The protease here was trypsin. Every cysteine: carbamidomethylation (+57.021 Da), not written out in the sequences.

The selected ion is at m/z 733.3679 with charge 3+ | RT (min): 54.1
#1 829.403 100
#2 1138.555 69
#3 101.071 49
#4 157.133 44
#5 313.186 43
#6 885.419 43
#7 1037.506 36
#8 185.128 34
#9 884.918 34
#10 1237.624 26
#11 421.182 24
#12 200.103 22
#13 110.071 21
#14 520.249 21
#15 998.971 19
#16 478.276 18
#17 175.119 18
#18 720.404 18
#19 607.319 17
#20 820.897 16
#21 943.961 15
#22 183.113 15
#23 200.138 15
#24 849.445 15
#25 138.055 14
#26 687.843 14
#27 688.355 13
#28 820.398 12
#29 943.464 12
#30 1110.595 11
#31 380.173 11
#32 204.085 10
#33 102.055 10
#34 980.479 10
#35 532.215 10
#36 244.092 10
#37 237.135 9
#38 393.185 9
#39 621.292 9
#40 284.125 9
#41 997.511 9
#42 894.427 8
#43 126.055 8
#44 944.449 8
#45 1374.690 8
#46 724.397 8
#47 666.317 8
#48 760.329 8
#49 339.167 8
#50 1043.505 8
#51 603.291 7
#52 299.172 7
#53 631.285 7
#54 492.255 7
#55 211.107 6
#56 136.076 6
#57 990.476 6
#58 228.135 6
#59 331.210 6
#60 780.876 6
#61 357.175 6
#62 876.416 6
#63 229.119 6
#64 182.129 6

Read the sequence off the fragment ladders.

Charge 3+ and m/z 733.3679 put the neutral mass of the precursor at 2197.082 Da.

We read the y series from the C-terminus, starting from water plus a proton (19.018):
y1 175.119: +156.101 = R
y(n) 331.210: +156.091 = perhaps R, or G + V (order unknown)
y(n) 478.276: +147.066 = F
y(n) 607.319: +129.043 = E
y(n) 720.404: +113.085 = L/I
y(n) 849.445: +129.041 = E
y(n) 980.479: +131.034 = M
y(n) 1037.506: +57.027 = G
y(n) 1138.555: +101.049 = T
y(n) 1237.624: +99.069 = V
y(n) 1374.690: +137.066 = H
Final y -> MH+: 823.40 = a stretch that the mass alone does not identify

b fragments, read from the N-terminus, starting with one proton (1.007):
b2 185.128: +184.121 = perhaps A + L/I (order unknown)
b3 313.186: +128.058 = Q

From b 313.186, y 1374.690 and the neutral mass: 511.22 = a stretch that the mass alone does not identify

Reading, N- to C-terminus: <184.121>Q<511.22>HVTGMELEF<156.091>R (unresolved stretches are given as masses). L = Leu or Ile.

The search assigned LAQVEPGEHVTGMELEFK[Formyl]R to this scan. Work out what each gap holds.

184.121 Da is LA, whose residues add up to 184.121.
511.22 Da is VEPGE, whose residues add up to 511.228.
156.091 Da is K[Formyl], whose residues add up to 156.090.
The peptide's calculated mass is 2197.084 Da.

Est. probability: 90%
Annotation: 175.119 = y1, 331.210 = y2, 478.276 = y3, 607.319 = y4, 720.404 = y5, 849.445 = y6, 980.479 = y7, 1037.506 = y8, 1138.555 = y9, 1237.624 = y10, 1374.690 = y11, 687.843 = y11(2+), 780.876 = y13(2+), 829.403 = y14(2+), 943.464 = y16(2+), 185.128 = b2, 313.186 = b3, 820.398 = y14-H2O(2+), 820.897 = y14-NH3(2+), 884.918 = y15-H2O(2+), 885.419 = y15-NH3(2+), 998.971 = y17-NH3(2+), 944.449 = b9-NH3, 1043.505 = b10-NH3, 666.317 = b13-H2O(2+), 157.133 = a2, 200.103 = internal AQ, 200.138 = internal QV-CO, 211.107 = internal VE-H2O, 228.135 = internal QV, 229.119 = internal VE, 237.135 = internal HV, 284.125 = internal EPG, 299.172 = internal AQV, 339.167 = internal QVE-H2O, 357.175 = internal QVE, 421.182 = internal PGEH, 520.249 = internal PGEHV, 101.071 = imm Q, 102.055 = imm E, 110.071 = imm H, 943.961 = y16(2+) 13C